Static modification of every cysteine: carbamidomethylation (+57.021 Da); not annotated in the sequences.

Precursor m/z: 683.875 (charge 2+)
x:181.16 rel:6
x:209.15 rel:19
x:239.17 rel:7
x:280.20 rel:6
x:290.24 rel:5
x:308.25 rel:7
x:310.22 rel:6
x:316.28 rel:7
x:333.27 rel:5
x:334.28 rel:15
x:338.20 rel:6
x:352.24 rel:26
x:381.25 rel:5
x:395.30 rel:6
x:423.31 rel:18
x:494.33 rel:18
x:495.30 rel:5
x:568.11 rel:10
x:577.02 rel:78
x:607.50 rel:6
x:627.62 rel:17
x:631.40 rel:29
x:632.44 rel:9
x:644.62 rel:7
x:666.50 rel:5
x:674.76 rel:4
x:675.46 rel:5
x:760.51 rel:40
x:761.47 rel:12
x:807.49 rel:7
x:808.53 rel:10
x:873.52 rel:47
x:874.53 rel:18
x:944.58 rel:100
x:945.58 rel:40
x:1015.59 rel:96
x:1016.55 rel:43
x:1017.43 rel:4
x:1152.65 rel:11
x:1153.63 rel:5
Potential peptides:
  LTHAAIEGQLGTR (99%)
PTMs: none
Formula: C58H99N19O19
Share of listed intensity explained: 85%
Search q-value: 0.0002
Observed mass: 1365.735 Da
Residues the ladder does not order: G8-L10, G11-R13
Marked peaks: 944.58 [y9] | 1015.59 [y10] | 577.02 [y11²⁺] | 873.52 [y8] | 1016.55 [y10 M+1] | 945.58 [y9 M+1] | 760.51 [y7] | 631.40 [y6] | 352.24 [b3] | 874.53 [y8 M+1] | 494.33 [b5] | 423.31 [b4] | 627.62 [y12²⁺] | 334.28 [b3-H2O] | 761.47 [y7 M+1] | 1152.65 [y11] | 568.11 [y11-H2O²⁺] | 632.44 [y6 M+1] | 607.50 [b6] | 395.30 [a4] | 1153.63 [y11 M+1] | 333.27 [y3] | 495.30 [b5 M+1]

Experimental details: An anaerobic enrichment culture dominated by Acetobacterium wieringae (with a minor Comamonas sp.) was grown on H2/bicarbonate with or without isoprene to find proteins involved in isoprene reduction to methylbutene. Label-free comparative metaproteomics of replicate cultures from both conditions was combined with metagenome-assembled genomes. The sample: organism: enrichment culture (Acetobacterium wieringae and Comamonas sp.); material: cells; medium: H2/bicarbonate minimal medium; treatment: isoprene; time: 10 days. The protease used was trypsin. Run on Orbitrap Fusion Lumos, fragmented with HCD. Fragment tolerance: 0.5 m/z.